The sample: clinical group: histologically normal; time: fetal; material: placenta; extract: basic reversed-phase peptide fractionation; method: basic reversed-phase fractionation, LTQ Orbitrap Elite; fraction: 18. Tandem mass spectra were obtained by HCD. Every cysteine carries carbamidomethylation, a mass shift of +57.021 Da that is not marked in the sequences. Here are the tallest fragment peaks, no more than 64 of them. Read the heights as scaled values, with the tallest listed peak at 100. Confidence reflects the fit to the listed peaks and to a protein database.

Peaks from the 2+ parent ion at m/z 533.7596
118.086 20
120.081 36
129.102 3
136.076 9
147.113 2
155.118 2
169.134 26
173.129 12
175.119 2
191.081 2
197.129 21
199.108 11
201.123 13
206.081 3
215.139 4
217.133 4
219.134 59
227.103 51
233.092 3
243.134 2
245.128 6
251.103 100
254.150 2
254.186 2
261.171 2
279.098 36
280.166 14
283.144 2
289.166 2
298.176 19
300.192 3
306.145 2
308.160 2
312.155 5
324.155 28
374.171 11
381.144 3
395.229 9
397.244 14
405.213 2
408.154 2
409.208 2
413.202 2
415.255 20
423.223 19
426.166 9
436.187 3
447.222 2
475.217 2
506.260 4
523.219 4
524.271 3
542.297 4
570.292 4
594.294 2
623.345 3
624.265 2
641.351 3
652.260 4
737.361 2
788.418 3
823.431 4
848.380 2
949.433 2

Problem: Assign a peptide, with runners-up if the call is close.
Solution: {"DYFPEPVTV": "99%"}

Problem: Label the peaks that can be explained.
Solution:
118.086  y1
120.081  immonium F
136.076  immonium Y
169.134  internal PV-CO
197.129  internal PV
199.108  internal PE-CO
201.123  y2-H2O
217.133  internal FP-CO
219.134  y2
227.103  internal PE
245.128  internal FP
251.103  a2
279.098  b2
280.166  internal PVT-H2O
298.176  internal PVT
300.192  y3-H2O
306.145  internal PEP-H2O
324.155  internal PEP
374.171  internal FPE
397.244  y4-H2O
408.154  b3-H2O
415.255  y4
423.223  internal PEPV
426.166  b3
523.219  b4
524.271  internal PEPVT
623.345  y6-H2O
624.265  a5
641.351  y6
652.260  b5
788.418  y7
848.380  b7
949.433  b8